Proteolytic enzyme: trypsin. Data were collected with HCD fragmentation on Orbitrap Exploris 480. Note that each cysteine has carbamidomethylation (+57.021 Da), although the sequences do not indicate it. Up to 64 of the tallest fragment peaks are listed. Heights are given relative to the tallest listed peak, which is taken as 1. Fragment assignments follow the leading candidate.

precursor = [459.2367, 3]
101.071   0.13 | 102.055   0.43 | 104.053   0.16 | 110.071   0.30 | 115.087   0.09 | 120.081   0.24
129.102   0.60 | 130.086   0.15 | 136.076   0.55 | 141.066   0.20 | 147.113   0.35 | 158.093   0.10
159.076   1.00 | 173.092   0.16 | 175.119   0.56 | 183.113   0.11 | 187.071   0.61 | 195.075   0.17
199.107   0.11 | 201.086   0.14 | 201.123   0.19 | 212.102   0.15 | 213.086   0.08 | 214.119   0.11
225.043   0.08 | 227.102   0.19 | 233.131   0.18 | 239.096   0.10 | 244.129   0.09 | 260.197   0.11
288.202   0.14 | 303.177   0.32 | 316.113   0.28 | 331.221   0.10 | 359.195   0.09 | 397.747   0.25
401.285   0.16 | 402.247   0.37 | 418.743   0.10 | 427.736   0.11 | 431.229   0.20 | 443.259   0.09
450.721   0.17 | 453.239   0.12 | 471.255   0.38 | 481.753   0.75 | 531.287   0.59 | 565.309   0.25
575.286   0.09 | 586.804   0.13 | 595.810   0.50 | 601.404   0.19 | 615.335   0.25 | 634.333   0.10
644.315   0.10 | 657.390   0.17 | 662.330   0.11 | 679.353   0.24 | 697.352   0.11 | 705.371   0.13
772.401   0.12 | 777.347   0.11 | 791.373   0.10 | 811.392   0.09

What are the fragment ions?
175.119 [y1]; 303.177 [y2]; 402.247 [y3]; 565.309 [y4]; 679.353 [y5]; 244.129 [b2]; 471.255 [b4]; 697.352 [b6]; 811.392 [b7]; 158.093 [y1-NH3]; 662.330 [y5-NH3]; 791.373 [y6-NH3]; 227.102 [b2-NH3]; 443.259 [a4]; 453.239 [precursor-H2O 3+]; 101.071 [immonium Q]; 102.055 [immonium E]; 136.076 [immonium Y]

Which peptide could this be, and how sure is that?
KDQVPENYVQR
Confidence in the match: very high, 99%